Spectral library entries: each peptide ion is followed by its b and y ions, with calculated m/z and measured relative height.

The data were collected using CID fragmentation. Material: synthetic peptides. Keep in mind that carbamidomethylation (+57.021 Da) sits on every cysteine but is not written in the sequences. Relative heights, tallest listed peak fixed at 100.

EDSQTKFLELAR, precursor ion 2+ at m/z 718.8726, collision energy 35
245.08 1 b2
246.16 3 y2
332.11 1 b3
345.16 1 b6^2
359.24 14 y3
374.72 1 y6^2
438.77 1 y7^2
460.17 1 b4
475.23 1 b8^2
488.28 15 y4
489.29 6 y8^2
553.32 2 y9^2
561.22 3 b5
596.84 100 y10^2
601.37 25 y5
631.82 1 b11^2
654.35 14 y11^2
689.31 2 b6
748.44 61 y6
836.38 3 b7
876.53 28 y7
949.46 3 b8
977.58 27 y8
1078.51 4 b9
1105.64 2 y9
1191.59 1 b10
1192.67 2 y10
1262.63 2 b11
1307.70 1 y11

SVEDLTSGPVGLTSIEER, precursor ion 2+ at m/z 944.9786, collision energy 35
304.16 9 y2
316.15 1 b3
431.18 7 b4
433.20 43 y3
544.26 13 b5
546.29 12 y4
579.31 1 y11^2
633.32 43 y5
645.31 17 b6
673.35 4 y13^2
729.89 2 y14^2
732.34 12 b7
734.37 58 y6
787.41 7 y15^2
789.36 17 b8
847.45 19 y7
851.93 21 y16^2
886.42 4 b9
904.47 97 y8
985.48 31 b10
1003.54 2 y9
1042.51 7 b11
1100.59 73 y10
1155.59 25 b12
1157.62 100 y11
1244.65 68 y12
1256.64 14 b13
1343.67 4 b14
1345.70 50 y13
1456.75 16 b15
1458.78 8 y14
1573.81 3 y15
1585.80 5 b16
1702.85 1 y16
1714.84 3 b17

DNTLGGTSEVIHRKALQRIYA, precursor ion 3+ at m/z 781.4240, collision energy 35
230.08 2 b2
253.12 1 y2
331.12 6 b3
366.20 1 y3
382.23 1 y6^2
444.21 1 b4
481.79 1 y8^2
501.23 1 b5
522.30 1 y4
558.25 1 b6
559.84 3 y9^2
628.37 6 y10^2
650.36 2 y5
659.30 1 b7
684.91 6 y11^2
690.85 2 b13^2
734.45 9 y12^2
746.33 2 b8
754.89 4 b14^2
763.45 8 y6
790.41 1 b15^2
798.97 4 y13^2
834.48 3 y7
842.49 7 y14^2
846.96 1 b16^2
875.37 1 b9
893.01 12 y15^2
921.52 40 y16^2
950.03 100 y17^2
962.58 2 y8
974.44 1 b10
989.03 1 b18^2
1006.57 63 y18^2
1045.58 1 b19^2
1057.10 23 y19^2
1087.53 1 b11
1118.68 1 y9
1127.11 1 b20^2
1224.59 1 b12
1380.69 1 b13
1508.78 1 b14

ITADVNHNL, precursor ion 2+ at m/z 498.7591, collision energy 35
215.14 33 b2
246.14 2 y2
249.13 1 y4^2
286.18 1 b3
356.17 1 y6^2
376.19 4 b7^2
383.20 9 y3
391.69 5 y7^2
401.20 9 b4
433.21 27 b8^2
442.22 20 y8^2
596.32 14 y5
614.31 1 b6
711.34 21 y6
751.37 11 b7
782.38 100 y7
865.42 5 b8
883.43 18 y8

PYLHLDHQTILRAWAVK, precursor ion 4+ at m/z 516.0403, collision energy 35
147.11 1 y1
159.11 2 y3^2
244.15 3 y6^3
246.18 2 y2
252.15 3 y4^2
256.14 2 b4^2
261.12 19 b2
312.68 3 b5^2
317.22 4 y3
319.54 2 y8^3
335.50 2 b8^3
353.22 6 y9^3
369.19 10 b9^3
370.19 22 b6^2
374.21 10 b3
406.88 7 b10^3
422.26 2 y7^2
438.72 17 b7^2
441.59 52 y11^3
444.58 10 b11^3
478.81 23 y8^2
496.61 30 b12^3
502.75 31 b8^2
503.30 31 y4
511.27 2 b4
517.63 1 y13^3
520.29 1 b13^3
529.33 12 y9^2
553.27 12 b9^2
574.33 9 y5
582.31 16 b14^3
593.36 34 y10^2
601.01 57 y15^3
605.99 53 b15^3
609.82 10 b10^2
624.35 14 b5
639.02 28 b16^3
655.37 100 y16^3
661.89 48 y11^2
666.36 24 b11^2
719.40 22 y12^2
730.44 6 y6
739.38 17 b6
744.41 5 b12^2
843.52 4 y7
844.47 22 y14^2
872.97 4 b14^2
876.44 6 b7
901.02 4 y15^2
908.49 53 b15^2
956.60 1 y8
958.02 1 b16^2
982.55 1 y16^2
1004.49 1 b8
1057.65 1 y9
1105.54 1 b9
1185.71 1 y10